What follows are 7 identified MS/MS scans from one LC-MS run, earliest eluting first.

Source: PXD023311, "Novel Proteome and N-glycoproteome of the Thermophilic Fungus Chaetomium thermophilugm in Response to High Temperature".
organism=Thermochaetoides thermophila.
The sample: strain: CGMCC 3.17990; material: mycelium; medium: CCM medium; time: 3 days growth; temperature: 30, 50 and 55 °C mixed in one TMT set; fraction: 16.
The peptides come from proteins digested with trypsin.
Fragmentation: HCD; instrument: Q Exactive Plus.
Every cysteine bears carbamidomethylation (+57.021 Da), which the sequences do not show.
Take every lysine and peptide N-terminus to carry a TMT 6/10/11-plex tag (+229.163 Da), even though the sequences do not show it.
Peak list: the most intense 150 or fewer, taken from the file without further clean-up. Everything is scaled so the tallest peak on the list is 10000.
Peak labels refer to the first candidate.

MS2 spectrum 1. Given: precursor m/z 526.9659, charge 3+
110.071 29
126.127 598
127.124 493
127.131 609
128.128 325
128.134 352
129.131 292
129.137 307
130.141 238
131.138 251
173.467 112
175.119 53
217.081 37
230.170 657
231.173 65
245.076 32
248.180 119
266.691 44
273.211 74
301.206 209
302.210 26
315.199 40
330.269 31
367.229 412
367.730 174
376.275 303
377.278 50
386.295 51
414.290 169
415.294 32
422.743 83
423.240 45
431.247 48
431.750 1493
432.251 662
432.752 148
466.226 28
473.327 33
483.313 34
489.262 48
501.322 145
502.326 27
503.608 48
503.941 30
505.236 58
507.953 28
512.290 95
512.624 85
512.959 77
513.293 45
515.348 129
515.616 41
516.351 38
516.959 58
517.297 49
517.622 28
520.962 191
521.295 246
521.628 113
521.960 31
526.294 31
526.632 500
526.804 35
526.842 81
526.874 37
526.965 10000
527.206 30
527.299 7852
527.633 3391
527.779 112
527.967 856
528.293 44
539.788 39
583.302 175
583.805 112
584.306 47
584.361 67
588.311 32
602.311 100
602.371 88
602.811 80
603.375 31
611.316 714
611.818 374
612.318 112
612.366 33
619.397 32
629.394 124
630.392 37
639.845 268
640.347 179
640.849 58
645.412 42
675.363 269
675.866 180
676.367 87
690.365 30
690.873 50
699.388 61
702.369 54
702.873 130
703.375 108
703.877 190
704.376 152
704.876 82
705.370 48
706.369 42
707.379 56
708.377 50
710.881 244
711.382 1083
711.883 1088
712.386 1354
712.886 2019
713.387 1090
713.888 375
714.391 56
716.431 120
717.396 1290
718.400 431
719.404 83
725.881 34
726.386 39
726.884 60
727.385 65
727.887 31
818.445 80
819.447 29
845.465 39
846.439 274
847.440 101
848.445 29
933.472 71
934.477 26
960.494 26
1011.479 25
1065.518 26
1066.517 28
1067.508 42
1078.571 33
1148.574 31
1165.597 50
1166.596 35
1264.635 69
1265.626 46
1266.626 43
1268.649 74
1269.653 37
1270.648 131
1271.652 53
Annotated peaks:
376.275	y1 +K
266.691	y2(2+) +R
367.229	y4(2+) +SN
431.750	y5(2+) +E
489.262	y6(2+) +D
1078.571	y7 +T
539.788	y7(2+)
1165.597	y8 +S
583.302	y8(2+)
639.845	y9(2+) +I
301.206	b1 +A
414.290	b2 +I
501.322	b3 +S
602.371	b4 +T
717.396	b5 +D
846.439	b6 +E
933.472	b7 +S
602.311	b9(2+) +NR
515.348	y2-NH3
629.394	y3-NH3
315.199	y3-NH3(2+)
845.465	y5-NH3
422.743	y5-H2O(2+)
423.240	y5-NH3(2+)
960.494	y6-NH3
1148.574	y8-NH3
483.313	b3-H2O
584.361	b4-H2O
699.388	b5-H2O
273.211	a1
386.295	a2
473.327	a3
818.445	a6
520.962	p-H2O(3+)
521.295	p-NH3(3+)
526.965	p(3+)
217.081	internal TD
245.076	internal DE
230.170	tag ion
126.127	reporter
127.124	reporter
127.131	reporter
128.128	reporter
128.134	reporter
129.131	reporter
129.137	reporter
130.141	reporter
131.138	reporter
231.173	tag ion+i
302.210	b1+i
367.730	y4(2+)+i
377.278	y1+i
415.294	b2+i
432.251	y5(2+)+i
432.752	y5(2+)+2i
502.326	b3+i
516.351	y2-NH3+i
521.628	p-NH3(3+)+i
521.960	p-NH3(3+)+2i
527.299	p(3+)+i
527.633	p(3+)+2i
527.967	p(3+)+3i
583.805	y8(2+)+i
584.306	y8(2+)+2i
602.811	b9(2+)+i
603.375	b4+i
630.392	y3-NH3+i
640.347	y9(2+)+i
640.849	y9(2+)+2i
718.400	b5+i
719.404	b5+2i
819.447	a6+i
847.440	b6+i
848.445	b6+2i
934.477	b7+i
1166.596	y8+i
Leading candidate: AISTDESNRK
Chance of being right: 99%
Molecular formula: C60[13C]8H117N17[15N]2O23
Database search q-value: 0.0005
Order not shown by the fragments: none

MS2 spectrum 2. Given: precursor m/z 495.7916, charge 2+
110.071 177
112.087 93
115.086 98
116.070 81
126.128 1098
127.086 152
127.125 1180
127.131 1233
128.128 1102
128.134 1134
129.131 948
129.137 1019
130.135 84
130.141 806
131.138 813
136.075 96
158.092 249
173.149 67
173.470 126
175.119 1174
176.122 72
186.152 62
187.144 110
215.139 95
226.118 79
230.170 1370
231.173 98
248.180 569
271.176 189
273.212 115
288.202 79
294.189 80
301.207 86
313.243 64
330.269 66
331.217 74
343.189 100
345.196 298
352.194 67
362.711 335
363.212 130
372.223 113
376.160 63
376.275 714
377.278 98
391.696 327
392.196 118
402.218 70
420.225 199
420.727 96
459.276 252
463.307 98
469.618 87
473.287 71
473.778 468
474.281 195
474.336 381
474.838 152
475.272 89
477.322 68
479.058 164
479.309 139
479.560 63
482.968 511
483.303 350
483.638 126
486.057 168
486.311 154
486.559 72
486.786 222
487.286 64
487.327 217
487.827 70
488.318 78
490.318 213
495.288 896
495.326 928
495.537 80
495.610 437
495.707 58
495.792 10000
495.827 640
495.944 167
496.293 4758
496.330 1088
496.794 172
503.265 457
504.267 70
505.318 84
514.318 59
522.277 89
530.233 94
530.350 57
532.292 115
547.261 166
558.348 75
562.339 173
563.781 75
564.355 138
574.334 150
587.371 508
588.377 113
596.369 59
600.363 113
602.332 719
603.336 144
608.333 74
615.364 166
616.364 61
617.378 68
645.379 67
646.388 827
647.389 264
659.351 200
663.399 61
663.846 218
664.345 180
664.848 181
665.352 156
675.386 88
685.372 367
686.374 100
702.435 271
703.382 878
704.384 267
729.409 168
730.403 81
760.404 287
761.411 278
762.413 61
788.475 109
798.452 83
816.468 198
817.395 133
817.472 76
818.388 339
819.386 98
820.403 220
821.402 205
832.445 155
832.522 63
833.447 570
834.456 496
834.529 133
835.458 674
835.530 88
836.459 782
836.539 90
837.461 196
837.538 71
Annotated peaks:
175.119	y1 +R
288.202	y2 +L
488.318	y4 +VT
646.388	y6 +GT
345.196	b1 +D
402.218	b2 +G
503.265	b3 +T
602.332	b4 +V
703.382	b5 +T
816.468	b6 +L
158.092	y1-NH3
271.176	y2-NH3
372.223	y3-NH3
685.372	b5-H2O
798.452	b6-H2O
475.272	a3
675.386	a5
788.475	a6
486.786	p-H2O(2+)
495.792	p(2+)
112.087	Imm-R-NH3
230.170	tag ion
126.128	reporter
127.125	reporter
127.131	reporter
128.128	reporter
128.134	reporter
129.131	reporter
129.137	reporter
130.135	reporter
130.141	reporter
131.138	reporter
176.122	y1+i
231.173	tag ion+i
487.286	p-H2O(2+)+i
496.293	p(2+)+i
496.794	p(2+)+2i
504.267	b3+i
603.336	b4+i
647.389	y6+i
686.374	b5-H2O+i
704.384	b5+i
817.472	b6+i
Leading candidate: DGTVTLR
Chance of being right: 99%
Molecular formula: C39[13C]4H76N11[15N]O14
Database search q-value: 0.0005
Order not shown by the fragments: none

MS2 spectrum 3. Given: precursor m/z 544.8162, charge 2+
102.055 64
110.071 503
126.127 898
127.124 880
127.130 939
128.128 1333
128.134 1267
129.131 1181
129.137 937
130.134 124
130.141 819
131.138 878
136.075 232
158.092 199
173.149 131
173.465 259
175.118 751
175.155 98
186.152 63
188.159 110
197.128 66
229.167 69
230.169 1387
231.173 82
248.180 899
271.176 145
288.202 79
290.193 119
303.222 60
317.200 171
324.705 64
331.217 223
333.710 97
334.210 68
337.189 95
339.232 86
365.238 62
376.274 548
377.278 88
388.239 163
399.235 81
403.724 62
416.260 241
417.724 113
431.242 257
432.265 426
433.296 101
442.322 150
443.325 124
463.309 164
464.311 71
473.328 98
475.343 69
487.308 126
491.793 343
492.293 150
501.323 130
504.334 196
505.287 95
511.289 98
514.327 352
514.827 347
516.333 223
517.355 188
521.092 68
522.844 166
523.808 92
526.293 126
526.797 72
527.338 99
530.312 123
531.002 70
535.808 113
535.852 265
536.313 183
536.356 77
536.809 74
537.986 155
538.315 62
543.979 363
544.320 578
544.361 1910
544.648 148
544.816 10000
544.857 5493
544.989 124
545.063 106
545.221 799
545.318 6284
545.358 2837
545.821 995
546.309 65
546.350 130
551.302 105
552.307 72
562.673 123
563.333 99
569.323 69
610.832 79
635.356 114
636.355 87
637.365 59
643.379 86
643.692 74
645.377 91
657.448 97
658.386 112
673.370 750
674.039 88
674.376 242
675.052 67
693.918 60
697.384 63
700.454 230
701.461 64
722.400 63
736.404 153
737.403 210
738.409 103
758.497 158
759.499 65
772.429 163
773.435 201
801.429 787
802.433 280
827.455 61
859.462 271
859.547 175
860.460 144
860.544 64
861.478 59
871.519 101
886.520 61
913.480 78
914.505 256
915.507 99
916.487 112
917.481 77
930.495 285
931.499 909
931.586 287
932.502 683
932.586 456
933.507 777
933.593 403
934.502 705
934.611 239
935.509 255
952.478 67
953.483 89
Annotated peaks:
175.118	y1 +R
288.202	y2 +L
416.260	y3 +Q
658.386	y5 +IE
772.429	y6 +N
317.200	b1 +S
431.242	b2 +N
673.370	b4 +IE
801.429	b5 +Q
914.505	b6 +L
158.092	y1-NH3
271.176	y2-NH3
399.235	y3-NH3
516.333	a3
645.377	a4
773.435	a5
886.520	a6
535.808	p-H2O(2+)
544.816	p(2+)
102.055	Imm-E
230.169	tag ion
126.127	reporter
127.124	reporter
127.130	reporter
128.128	reporter
128.134	reporter
129.131	reporter
129.137	reporter
130.134	reporter
130.141	reporter
131.138	reporter
231.173	tag ion+i
674.376	b4+i
802.433	b5+i
915.507	b6+i
Leading candidate: SNIEQLR
Chance of being right: 90%
Molecular formula: C43[13C]4H82N13[15N]O15
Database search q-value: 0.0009
Order not shown by the fragments: I3-E4

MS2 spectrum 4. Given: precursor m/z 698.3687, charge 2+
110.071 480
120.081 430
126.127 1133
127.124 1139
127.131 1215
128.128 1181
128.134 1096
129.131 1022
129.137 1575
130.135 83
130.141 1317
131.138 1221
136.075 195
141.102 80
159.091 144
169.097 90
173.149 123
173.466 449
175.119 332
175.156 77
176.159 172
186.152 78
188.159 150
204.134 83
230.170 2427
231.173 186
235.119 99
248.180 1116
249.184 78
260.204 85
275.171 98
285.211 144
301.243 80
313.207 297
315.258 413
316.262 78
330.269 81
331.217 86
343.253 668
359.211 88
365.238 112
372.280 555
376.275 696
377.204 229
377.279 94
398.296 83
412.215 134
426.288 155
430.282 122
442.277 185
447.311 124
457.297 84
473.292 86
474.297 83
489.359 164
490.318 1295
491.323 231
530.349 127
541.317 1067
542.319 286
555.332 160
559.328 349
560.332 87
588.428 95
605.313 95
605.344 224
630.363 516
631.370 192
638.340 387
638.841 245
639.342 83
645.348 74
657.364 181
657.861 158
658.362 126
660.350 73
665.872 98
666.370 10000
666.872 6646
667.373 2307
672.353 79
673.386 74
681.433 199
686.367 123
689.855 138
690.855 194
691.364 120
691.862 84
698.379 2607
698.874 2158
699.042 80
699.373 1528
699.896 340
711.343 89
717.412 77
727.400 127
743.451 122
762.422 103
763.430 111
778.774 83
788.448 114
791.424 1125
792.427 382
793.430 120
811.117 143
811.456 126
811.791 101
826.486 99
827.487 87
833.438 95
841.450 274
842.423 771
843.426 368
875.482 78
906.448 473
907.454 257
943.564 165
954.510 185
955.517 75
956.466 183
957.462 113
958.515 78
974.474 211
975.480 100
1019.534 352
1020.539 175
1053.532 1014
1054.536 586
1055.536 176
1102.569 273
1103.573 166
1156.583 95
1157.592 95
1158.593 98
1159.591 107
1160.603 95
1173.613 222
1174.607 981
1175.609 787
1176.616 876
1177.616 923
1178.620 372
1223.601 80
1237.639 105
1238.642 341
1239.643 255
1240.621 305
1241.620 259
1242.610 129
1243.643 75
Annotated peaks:
376.275	y1 +K
490.318	y2 +N
605.344	y3 +D
791.424	y4 +W
906.448	y5 +D
1019.534	y6 +I
377.204	b1 +M[+15.9949]
605.313	b3 +ID
473.292	y2-NH3
426.288	b2-CH4SO
541.317	b3-CH4SO
727.400	b4-CH4SO
842.423	b5-CH4SO
956.466	b6-CH4SO
666.370	p-CH4SO(2+)
689.855	p-NH3(2+)
159.091	Imm-W
230.170	tag ion
126.127	reporter
127.124	reporter
127.131	reporter
128.128	reporter
128.134	reporter
129.131	reporter
129.137	reporter
130.135	reporter
130.141	reporter
131.138	reporter
231.173	tag ion+i
377.279	y1+i
491.323	y2+i
542.319	b3-CH4SO+i
666.872	p-CH4SO(2+)+i
667.373	p-CH4SO(2+)+2i
792.427	y4+i
793.430	y4+2i
843.426	b5-CH4SO+i
907.454	y5+i
957.462	b6-CH4SO+i
1020.539	y6+i
Leading candidate: M[+15.9949]IDWDNK
Chance of being right: 90%
Molecular formula: C56[13C]8H100N12[15N]2O18S
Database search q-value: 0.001
Order not shown by the fragments: none

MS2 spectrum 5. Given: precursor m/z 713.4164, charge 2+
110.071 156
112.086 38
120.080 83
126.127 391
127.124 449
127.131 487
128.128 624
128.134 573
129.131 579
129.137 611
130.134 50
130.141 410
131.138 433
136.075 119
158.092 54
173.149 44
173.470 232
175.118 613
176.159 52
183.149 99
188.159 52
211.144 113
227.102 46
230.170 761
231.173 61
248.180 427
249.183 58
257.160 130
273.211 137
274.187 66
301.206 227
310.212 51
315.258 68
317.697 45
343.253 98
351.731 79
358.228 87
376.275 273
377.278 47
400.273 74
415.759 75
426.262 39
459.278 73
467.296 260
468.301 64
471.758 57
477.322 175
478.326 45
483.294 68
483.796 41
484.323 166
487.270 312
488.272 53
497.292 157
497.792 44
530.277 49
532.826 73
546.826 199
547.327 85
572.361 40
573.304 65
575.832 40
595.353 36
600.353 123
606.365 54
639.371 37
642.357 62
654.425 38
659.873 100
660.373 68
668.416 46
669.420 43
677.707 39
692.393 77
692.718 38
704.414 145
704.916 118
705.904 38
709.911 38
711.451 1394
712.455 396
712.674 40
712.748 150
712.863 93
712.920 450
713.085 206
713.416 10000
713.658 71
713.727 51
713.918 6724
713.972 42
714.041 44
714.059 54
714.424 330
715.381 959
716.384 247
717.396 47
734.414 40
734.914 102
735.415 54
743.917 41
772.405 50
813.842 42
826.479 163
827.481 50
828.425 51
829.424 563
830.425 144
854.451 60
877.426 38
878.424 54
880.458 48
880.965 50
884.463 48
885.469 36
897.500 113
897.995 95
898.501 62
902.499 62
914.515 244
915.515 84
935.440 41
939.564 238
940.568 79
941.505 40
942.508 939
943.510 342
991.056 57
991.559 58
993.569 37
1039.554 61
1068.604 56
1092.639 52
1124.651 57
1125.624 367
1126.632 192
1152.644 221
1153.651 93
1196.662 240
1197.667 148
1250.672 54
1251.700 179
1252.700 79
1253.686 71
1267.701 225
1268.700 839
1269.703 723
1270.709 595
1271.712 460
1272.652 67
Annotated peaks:
175.118	y1 +R
274.187	y2 +V
484.323	y4 +PI
654.425	y6 +GL
711.451	y7 +G
826.479	y8 +D
939.564	y9 +L
1068.604	y10 +E
1125.624	y11 +G
301.206	b1 +A
358.228	b2 +G
487.270	b3 +E
600.353	b4 +L
715.381	b5 +D
772.405	b6 +G
829.424	b7 +G
942.508	b8 +L
1039.554	b9 +P
1152.644	b10 +I
158.092	y1-NH3
257.160	y2-NH3
467.296	y4-NH3
273.211	a1
459.278	a3
572.361	a4
914.515	a8
1124.651	a10
704.414	p-H2O(2+)
713.416	p(2+)
183.149	internal LP-CO
211.144	internal LP
310.212	internal PIV
112.086	Imm-R-NH3
230.170	tag ion
126.127	reporter
127.124	reporter
127.131	reporter
128.128	reporter
128.134	reporter
129.131	reporter
129.137	reporter
130.134	reporter
130.141	reporter
131.138	reporter
231.173	tag ion+i
468.301	y4-NH3+i
488.272	b3+i
704.916	p-H2O(2+)+i
712.455	y7+i
713.918	p(2+)+i
716.384	b5+i
827.481	y8+i
830.425	b7+i
915.515	a8+i
940.568	y9+i
943.510	b8+i
1126.632	y11+i
1153.651	b10+i
Leading candidate: AGELDGGLPIVR
Chance of being right: 99%
Molecular formula: C60[13C]4H109N16[15N]O19
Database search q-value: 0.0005
Order not shown by the fragments: none

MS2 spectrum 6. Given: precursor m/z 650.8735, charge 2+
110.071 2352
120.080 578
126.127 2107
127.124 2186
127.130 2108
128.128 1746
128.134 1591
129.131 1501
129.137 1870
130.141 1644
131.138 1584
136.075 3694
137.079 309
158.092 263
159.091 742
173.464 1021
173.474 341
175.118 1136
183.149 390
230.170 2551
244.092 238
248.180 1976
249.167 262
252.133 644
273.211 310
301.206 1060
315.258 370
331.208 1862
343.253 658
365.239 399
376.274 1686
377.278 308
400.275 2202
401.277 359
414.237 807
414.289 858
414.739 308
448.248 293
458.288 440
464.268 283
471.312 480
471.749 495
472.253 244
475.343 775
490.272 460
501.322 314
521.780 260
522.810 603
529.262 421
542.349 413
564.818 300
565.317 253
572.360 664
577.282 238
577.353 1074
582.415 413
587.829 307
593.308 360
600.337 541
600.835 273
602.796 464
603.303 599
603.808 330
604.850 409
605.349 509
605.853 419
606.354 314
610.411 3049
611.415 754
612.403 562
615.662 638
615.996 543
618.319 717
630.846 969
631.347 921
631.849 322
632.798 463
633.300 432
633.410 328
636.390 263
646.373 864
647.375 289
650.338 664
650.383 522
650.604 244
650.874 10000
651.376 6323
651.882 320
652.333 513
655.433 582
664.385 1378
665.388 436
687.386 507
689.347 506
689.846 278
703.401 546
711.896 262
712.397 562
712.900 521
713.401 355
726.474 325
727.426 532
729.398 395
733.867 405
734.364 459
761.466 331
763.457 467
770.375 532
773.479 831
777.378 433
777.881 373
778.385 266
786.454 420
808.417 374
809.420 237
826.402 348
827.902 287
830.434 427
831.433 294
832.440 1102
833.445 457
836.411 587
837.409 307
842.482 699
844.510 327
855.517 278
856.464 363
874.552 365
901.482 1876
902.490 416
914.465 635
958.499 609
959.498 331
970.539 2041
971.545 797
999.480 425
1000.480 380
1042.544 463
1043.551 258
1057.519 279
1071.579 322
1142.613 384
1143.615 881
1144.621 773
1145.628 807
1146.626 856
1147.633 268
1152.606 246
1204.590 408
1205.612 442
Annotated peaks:
175.118	y1 +R
331.208	y3 +VG
830.434	y8
958.499	y9 +Q
343.253	b1 +L
471.312	b2 +Q
542.349	b3 +A
655.433	b4 +L
726.474	b5 +A
855.517	b6 +E
970.539	b7 +D
158.092	y1-NH3
315.258	a1
650.874	p(2+)
230.170	tag ion
126.127	reporter
127.124	reporter
127.130	reporter
128.128	reporter
128.134	reporter
129.131	reporter
129.137	reporter
130.141	reporter
131.138	reporter
651.376	p(2+)+i
651.882	p(2+)+2i
831.433	y8+i
959.498	y9+i
971.545	b7+i
Leading candidate: LQALAEDVGR
Chance of being right: 90%
Molecular formula: C53[13C]4H98N15[15N]O18
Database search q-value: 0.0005
Order not shown by the fragments: V8-G9

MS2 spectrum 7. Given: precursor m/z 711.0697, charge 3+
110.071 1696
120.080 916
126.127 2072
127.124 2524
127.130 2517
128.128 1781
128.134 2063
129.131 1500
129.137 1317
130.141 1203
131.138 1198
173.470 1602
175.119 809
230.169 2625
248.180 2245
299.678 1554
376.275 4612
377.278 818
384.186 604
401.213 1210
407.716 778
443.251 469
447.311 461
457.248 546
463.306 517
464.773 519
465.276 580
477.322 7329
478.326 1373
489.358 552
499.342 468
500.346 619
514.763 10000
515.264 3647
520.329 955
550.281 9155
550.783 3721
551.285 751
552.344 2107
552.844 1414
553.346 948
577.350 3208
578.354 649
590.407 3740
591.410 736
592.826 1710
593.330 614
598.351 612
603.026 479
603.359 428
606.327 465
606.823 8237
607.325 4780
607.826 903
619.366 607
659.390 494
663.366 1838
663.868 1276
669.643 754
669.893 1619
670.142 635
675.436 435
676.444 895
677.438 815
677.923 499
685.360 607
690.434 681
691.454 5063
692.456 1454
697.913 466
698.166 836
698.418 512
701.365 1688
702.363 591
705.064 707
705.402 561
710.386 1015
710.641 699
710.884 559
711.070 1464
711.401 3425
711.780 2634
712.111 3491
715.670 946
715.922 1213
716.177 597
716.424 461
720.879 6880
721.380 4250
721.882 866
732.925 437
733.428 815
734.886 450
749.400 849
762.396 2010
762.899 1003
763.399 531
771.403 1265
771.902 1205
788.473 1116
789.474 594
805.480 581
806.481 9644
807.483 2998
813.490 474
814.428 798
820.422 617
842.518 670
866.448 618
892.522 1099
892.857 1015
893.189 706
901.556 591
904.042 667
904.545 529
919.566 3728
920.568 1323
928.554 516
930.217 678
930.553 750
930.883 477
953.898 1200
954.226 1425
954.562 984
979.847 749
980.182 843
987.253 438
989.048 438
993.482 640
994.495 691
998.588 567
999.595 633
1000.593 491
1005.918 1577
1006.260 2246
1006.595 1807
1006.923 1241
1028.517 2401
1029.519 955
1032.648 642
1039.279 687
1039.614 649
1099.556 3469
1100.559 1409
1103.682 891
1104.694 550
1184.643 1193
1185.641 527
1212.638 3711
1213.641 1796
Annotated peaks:
376.275	y1 +K
477.322	y2 +T
590.407	y3 +L
691.454	y4 +T
806.481	y5 +D
919.566	y6 +I
1032.648	y7 +L
1103.682	y8 +A
552.344	y8(2+)
659.390	y10(2+) +VD
598.351	b3 +RPD
299.678	b3(2+)
814.428	b5 +SE
407.716	b5(2+)
457.248	b6(2+) +V
1028.517	b7 +D
514.763	b7(2+)
1099.556	b8 +A
550.281	b8(2+)
1212.638	b9 +L
606.823	b9(2+)
663.366	b10(2+) +I
720.879	b11(2+) +D
771.403	b12(2+) +T
788.473	y5-H2O
901.556	y6-H2O
762.396	b12-H2O(2+)
1184.643	a9
705.064	p-H2O(3+)
711.070	p(3+)
443.251	internal LIDT
230.169	tag ion
126.127	reporter
127.124	reporter
127.130	reporter
128.128	reporter
128.134	reporter
129.131	reporter
129.137	reporter
130.141	reporter
131.138	reporter
377.278	y1+i
478.326	y2+i
515.264	b7(2+)+i
550.783	b8(2+)+i
551.285	b8(2+)+2i
552.844	y8(2+)+i
553.346	y8(2+)+2i
591.410	y3+i
607.325	b9(2+)+i
607.826	b9(2+)+2i
663.868	b10(2+)+i
692.456	y4+i
705.402	p-H2O(3+)+i
711.401	p(3+)+i
721.380	b11(2+)+i
721.882	b11(2+)+2i
762.899	b12-H2O(2+)+i
763.399	b12-H2O(2+)+2i
771.902	b12(2+)+i
789.474	y5-H2O+i
807.483	y5+i
920.568	y6+i
1029.519	b7+i
1100.559	b8+i
1104.694	y8+i
1185.641	a9+i
1213.641	b9+i
Leading candidate: RPDSEVDALIDTLTK
Chance of being right: 99%
Molecular formula: C87[13C]8H161N21[15N]2O31
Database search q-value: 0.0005
Order not shown by the fragments: R1-D3, S4-E5